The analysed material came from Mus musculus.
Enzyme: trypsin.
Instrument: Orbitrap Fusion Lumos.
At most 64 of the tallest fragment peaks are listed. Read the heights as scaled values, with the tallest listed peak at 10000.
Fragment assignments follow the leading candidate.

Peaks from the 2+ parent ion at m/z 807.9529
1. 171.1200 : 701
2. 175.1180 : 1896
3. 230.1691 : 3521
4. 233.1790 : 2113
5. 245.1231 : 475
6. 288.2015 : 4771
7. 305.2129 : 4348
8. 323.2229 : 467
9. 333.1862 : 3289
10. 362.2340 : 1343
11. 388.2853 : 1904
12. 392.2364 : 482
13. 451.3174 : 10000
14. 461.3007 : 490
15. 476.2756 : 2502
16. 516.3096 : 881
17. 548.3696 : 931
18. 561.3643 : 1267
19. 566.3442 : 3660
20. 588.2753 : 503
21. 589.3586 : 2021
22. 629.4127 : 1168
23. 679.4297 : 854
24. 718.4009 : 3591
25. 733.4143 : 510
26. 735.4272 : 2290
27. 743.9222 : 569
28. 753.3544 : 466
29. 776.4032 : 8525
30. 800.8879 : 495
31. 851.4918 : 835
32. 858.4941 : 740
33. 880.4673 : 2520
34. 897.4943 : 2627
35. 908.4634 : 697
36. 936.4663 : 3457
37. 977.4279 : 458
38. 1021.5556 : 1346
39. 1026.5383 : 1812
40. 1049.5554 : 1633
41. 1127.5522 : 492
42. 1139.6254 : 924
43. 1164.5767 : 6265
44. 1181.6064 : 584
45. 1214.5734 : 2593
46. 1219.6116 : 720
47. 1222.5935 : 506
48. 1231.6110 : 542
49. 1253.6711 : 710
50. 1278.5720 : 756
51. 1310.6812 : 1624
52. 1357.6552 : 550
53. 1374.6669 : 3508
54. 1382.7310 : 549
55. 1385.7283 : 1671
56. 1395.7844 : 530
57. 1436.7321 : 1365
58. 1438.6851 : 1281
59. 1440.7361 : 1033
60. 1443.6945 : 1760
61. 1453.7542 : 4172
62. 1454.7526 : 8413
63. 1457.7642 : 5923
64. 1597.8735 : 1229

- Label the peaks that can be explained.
  451.3174: y1 +K[TMTpro]
566.3442: y2 +D
679.4297: y3 +L
897.4943: y4 +W[Dioxidation]
1026.5383: y5 +E
1139.6254: y6 +L
1253.6711: y7 +N
362.2340: b1 +[TMTpro]-G
476.2756: b2 +N
589.3586: b3 +L
718.4009: b4 +E
936.4663: b5 +W[Dioxidation]
1049.5554: b6 +L
1164.5767: b7 +D
880.4673: y4-NH3
561.3643: a3
1021.5556: a6
305.2129: intact tag

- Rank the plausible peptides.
  [TMTpro]-GNLEW[Dioxidation]LDK[TMTpro]
Match probability: 90%